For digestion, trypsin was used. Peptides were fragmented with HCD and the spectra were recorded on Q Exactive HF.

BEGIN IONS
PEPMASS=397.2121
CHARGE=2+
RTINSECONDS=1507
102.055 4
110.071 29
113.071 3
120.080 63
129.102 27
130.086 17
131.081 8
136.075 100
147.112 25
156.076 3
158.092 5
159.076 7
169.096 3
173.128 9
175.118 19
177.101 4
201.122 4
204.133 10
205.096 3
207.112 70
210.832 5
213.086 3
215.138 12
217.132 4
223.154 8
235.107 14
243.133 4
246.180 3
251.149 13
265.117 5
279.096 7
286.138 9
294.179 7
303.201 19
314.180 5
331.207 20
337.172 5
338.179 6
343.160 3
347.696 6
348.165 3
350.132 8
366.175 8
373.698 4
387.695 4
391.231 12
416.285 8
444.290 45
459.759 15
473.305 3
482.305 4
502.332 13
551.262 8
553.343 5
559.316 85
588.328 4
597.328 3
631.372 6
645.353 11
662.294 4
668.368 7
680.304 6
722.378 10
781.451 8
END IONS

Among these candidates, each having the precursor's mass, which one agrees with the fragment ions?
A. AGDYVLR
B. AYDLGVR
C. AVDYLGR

Answer: B
The b and y ions that match come to 2 for A, 7 for B and 3 for C.

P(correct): 0.98
Matched peaks: 175.118 -> y1, 331.207 -> y3, 444.290 -> y4, 559.316 -> y5, 722.378 -> y6, 235.107 -> b2, 350.132 -> b3, 158.092 -> y1-NH3, 314.180 -> y3-NH3, 207.112 -> a2, 279.096 -> int. YD, 286.138 -> int. DLG, 136.075 -> imm(Y)